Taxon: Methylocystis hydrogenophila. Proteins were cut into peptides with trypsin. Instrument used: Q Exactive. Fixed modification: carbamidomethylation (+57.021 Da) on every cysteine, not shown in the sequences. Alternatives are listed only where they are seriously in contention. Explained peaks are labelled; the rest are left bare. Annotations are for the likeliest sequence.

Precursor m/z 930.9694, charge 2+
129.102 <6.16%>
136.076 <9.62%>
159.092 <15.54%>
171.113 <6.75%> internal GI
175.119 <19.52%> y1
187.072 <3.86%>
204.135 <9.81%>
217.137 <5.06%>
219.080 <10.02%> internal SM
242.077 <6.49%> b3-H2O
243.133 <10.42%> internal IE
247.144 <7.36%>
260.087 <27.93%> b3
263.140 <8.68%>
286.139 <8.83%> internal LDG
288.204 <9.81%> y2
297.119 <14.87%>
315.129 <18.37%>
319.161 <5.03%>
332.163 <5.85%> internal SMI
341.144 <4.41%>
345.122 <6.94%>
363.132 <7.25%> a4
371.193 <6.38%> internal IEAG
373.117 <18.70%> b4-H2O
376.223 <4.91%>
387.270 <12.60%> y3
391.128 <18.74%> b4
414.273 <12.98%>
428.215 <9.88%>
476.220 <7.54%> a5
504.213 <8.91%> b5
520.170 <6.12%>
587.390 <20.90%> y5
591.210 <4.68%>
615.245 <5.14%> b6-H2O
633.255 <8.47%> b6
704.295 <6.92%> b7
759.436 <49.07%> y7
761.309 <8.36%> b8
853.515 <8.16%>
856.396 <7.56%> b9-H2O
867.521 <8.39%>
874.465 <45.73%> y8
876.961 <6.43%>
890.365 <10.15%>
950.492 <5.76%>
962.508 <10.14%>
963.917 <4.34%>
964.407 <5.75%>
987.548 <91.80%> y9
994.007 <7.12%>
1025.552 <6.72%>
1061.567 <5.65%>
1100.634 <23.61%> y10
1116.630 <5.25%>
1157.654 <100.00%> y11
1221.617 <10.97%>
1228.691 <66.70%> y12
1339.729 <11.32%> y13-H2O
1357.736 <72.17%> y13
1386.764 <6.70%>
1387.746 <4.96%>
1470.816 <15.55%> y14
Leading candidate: GDSMIEAGILDGDTVVIR
Chance of being right: 0.99
Modified residues: none; Formula: C78H133N21O29S; Calculated mass: 1859.9299 Da; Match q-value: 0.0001; Protein: LexA repressor (lexA, A0ABX6ENY9); Location: 155-172; Residues whose order the peaks leave open: G1-S3, G12-D13, T14-V15